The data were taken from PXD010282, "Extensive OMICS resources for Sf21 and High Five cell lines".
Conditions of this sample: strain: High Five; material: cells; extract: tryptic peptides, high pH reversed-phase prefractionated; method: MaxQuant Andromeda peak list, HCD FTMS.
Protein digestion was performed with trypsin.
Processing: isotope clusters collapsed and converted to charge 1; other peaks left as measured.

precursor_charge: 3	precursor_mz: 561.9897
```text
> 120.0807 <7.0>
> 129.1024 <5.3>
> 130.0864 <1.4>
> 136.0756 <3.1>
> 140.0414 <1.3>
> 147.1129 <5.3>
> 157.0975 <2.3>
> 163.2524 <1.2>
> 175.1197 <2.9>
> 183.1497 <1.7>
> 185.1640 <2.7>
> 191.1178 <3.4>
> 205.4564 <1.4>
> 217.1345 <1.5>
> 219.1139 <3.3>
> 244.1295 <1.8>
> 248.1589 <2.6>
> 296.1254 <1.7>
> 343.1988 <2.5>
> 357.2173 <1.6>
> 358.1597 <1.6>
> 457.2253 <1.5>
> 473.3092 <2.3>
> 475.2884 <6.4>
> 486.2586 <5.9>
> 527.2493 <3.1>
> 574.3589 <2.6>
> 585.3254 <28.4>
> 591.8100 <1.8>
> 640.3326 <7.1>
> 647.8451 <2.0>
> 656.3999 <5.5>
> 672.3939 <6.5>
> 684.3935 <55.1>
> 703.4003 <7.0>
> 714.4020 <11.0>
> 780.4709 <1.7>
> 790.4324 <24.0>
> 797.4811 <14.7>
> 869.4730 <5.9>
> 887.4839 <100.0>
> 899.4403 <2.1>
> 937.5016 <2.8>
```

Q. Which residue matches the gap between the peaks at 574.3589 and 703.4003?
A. With a residue mass of 129.0426, glutamate (E) matches the gap of 129.0414.

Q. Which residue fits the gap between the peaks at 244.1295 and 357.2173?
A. The difference is 113.0878, which corresponds to leucine or isoleucine (L/I), residue mass 113.0841.

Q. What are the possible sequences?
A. KDIEVVLPSEVNITK
Confidence in the match: 99%

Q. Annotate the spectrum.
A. {"887.4839": "y_8+", "684.3935": "b_6+", "585.3254": "b_5+", "790.4324": "y_7+", "797.4811": "b_7+", "640.3326": "PSEVNI internal", "703.4003": "y_6+", "475.2884": "y_4+", "869.4730": "y_8-H2O+", "486.2586": "b_4+", "656.3999": "a_6+", "129.1024": "y_1-H2O+", "147.1129": "y_1+", "527.2493": "PSEVN internal", "574.3589": "y_5+", "248.1589": "y_2+", "343.1988": "y_6-H2O++", "244.1295": "b_2+", "358.1597": "DIE internal", "357.2173": "b_3+", "130.0864": "y_1-NH3+"}

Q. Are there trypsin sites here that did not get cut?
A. 1 missed: after K1.

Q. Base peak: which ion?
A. m/z 887.4839, ion y_8+, the last 8 residues (PSEVNITK), charge 1+.

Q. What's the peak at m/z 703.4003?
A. The signal at m/z 703.4003 corresponds to y_6+, namely the last 6 residues (EVNITK), charge 1+.